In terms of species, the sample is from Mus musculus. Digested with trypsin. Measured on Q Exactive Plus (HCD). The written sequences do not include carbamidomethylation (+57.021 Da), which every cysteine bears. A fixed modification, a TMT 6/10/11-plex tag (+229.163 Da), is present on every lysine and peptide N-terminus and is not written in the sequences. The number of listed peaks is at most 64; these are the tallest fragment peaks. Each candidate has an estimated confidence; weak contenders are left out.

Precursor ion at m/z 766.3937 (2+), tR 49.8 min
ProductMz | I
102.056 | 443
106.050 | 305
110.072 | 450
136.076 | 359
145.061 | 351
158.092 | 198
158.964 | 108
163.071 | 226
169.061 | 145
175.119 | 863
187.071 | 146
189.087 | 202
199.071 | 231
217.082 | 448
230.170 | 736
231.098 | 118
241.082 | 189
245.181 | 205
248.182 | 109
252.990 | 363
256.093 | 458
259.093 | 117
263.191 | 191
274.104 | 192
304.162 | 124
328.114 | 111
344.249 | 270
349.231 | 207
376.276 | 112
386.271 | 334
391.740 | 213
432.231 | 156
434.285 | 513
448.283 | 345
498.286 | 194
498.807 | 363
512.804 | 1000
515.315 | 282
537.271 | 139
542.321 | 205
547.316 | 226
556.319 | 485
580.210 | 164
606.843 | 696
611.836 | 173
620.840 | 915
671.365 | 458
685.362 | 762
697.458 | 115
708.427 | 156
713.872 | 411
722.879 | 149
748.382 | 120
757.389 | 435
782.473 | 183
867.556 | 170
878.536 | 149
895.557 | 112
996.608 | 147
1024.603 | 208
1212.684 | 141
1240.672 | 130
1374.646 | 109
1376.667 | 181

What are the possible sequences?
REPLGLESEEGS - 99%

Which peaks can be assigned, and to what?
imm E = 102.06, y1 = 106.05, y2-H2O = 145.06, y2 = 163.07, int EG-H2O = 169.06, int EG = 187.07, int ES-CO = 189.09, int ES-H2O = 199.07, int ES = 217.08, cleaved tag = 230.17, int EE-CO = 231.10, int EE-H2O = 241.08, int EE = 259.09, y3-H2O = 274.10, b1 = 386.27, b6++ = 448.28, b2-NH3 = 498.29, b7++ = 512.80, b2 = 515.32, b8-H2O++ = 547.32, b8++ = 556.32, b9-H2O++ = 611.84, b9++ = 620.84, b10++ = 685.36, b4-NH3 = 708.43, b11++ = 713.87, precursor-H2O++ = 757.39, b5 = 782.47, a6 = 867.56, b6-NH3 = 878.54, b6 = 895.56, a7 = 996.61, b7 = 1024.60, a9 = 1212.68, b9 = 1240.67

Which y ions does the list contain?
y1 and y2.